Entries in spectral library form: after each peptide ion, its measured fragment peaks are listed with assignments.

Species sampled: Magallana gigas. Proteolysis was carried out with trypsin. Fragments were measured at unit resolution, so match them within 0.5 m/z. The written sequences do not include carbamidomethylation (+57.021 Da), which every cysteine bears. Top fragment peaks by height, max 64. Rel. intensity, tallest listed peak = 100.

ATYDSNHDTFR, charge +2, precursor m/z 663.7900
401.33	4	?
423.34	10	y3
438.67	4	?
452.30	4	?
480.33	4	?
496.17	6	?
496.87	4	?
500.24	6	?
538.31	7	?
549.60	4	?
568.97	8	?
577.95	40	y9^2
584.44	20	?
588.32	4	?
598.35	10	?
599.42	5	?
600.44	4	?
602.20	3	?
605.71	9	?
606.52	8	?
607.49	4	?
610.54	4	?
611.37	4	?
616.14	5	?
619.44	14	y10-H2O^2
620.39	6	?
624.66	6	?
628.48	16	y10^2
630.86	18	?
631.94	4	?
633.14	9	?
634.19	11	b6-H2O
635.13	4	b6-H2O isotope
637.09	6	?
638.02	4	?
640.51	5	?
641.70	7	?
642.64	5	?
645.52	32	?
646.42	46	?
647.40	11	?
648.72	5	?
649.75	4	?
651.01	5	?
652.00	8	?
654.22	33	?
655.03	100	parent-H2O^2
655.93	9	?
675.39	8	y5
701.51	5	?
722.49	7	?
783.68	4	?
789.40	7	?
804.39	4	?
840.62	6	?
841.64	5	?
876.38	11	y7
877.37	5	y7 isotope
886.53	4	?
904.39	7	b8
991.37	8	y8
992.44	4	y8 isotope
1098.46	5	?
1154.52	4	y9
Confidence in the match: very strong

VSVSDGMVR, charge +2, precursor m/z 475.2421
159.07	6	a2
175.15	4	y1
187.09	23	b2
223.13	4	?
241.24	3	?
242.16	5	?
251.16	6	?
268.16	30	b3-H2O
269.23	3	?
274.23	6	y2
341.90	10	?
355.23	7	b4-H2O
373.28	16	b4
382.34	31	y7^2
388.07	5	?
392.11	5	?
405.30	5	y3
417.92	4	?
425.79	9	y8^2
428.67	5	?
444.99	7	?
452.40	6	?
456.42	4	?
457.48	14	?
458.35	4	?
460.16	5	?
462.36	32	y4
463.36	15	?
465.61	23	?
466.38	71	parent-H2O^2
467.44	4	?
468.59	8	?
487.25	5	?
488.20	7	b5
498.21	3	?
515.36	4	?
518.28	4	?
533.93	12	?
565.45	13	?
566.38	4	?
571.30	6	?
577.24	29	y5
578.22	7	y5 isotope
584.40	6	?
587.67	6	?
590.48	56	?
591.38	14	?
598.46	3	?
611.90	9	?
613.00	5	?
632.57	5	?
645.83	3	?
646.45	5	?
658.29	4	b7-H2O
664.27	100	y6
665.25	25	y6 isotope
697.33	4	?
705.36	3	?
719.36	4	?
763.36	82	y7
764.36	30	y7 isotope
775.27	3	b8
850.37	17	y8
851.45	7	y8 isotope
Confidence in the match: very strong

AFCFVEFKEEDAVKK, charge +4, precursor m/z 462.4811
191.15	5	a2
200.16	4	?
219.19	3	b2
223.35	1	?
228.12	3	?
280.46	2	?
288.30	2	?
341.32	2	?
346.63	1	?
347.39	1	?
365.41	3	?
379.34	2	?
408.44	2	?
424.97	1	?
427.62	1	?
428.41	1	?
433.57	2	?
434.33	1	?
436.14	2	?
437.44	2	?
440.69	3	?
441.63	4	?
442.43	2	?
444.39	8	?
445.26	9	y4
446.52	2	?
447.53	3	?
448.43	1	?
450.40	3	?
451.43	4	?
452.66	2	?
453.56	5	?
454.46	1	?
455.54	1	?
456.28	2	?
474.26	3	?
475.39	1	?
490.59	9	y12^3
523.42	10	?
537.96	11	?
540.98	1	?
543.87	100	y13^3
544.90	3	?
547.42	3	y9^2
548.61	1	?
549.66	2	?
552.78	1	?
572.51	3	?
573.36	2	?
574.58	1	?
580.00	38	b9^2
580.96	2	?
586.57	2	?
592.82	6	?
593.45	3	?
599.58	1	?
602.97	1	?
612.11	5	?
636.67	1	?
641.59	5	?
661.63	5	?
Confidence in the match: very strong

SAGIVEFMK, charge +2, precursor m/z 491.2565
159.16	7	b2
185.13	20	?
186.20	8	?
187.13	4	?
213.14	29	?
214.17	11	?
215.19	5	?
216.10	7	b3
231.11	5	?
233.30	8	?
301.26	23	?
329.27	27	b4
360.57	5	?
372.37	13	?
384.47	6	?
410.25	4	b5-H2O
412.37	8	y7^2
425.17	4	y3
428.40	7	b5
435.33	18	?
463.18	4	?
464.49	5	?
466.97	5	?
472.56	6	?
473.41	8	?
474.27	5	?
475.42	5	?
476.34	4	?
478.96	9	?
479.86	6	?
481.59	25	?
482.25	51	parent-H2O^2
482.87	20	?
484.15	5	?
548.37	4	?
549.41	6	?
554.30	15	y4
559.46	6	?
561.32	6	?
572.32	4	?
598.07	4	?
601.43	4	?
606.72	50	?
607.45	6	?
615.07	4	?
627.73	10	?
628.50	21	?
629.47	4	?
653.34	87	y5
654.31	19	y5 isotope
655.33	7	?
700.58	6	?
750.42	4	?
751.43	16	?
761.51	8	?
766.43	31	y6
767.42	100	?
768.42	94	?
769.42	16	?
818.48	4	?
823.46	57	y7
824.49	4	y7 isotope
835.41	4	b8
866.46	4	?
Confidence in the match: very strong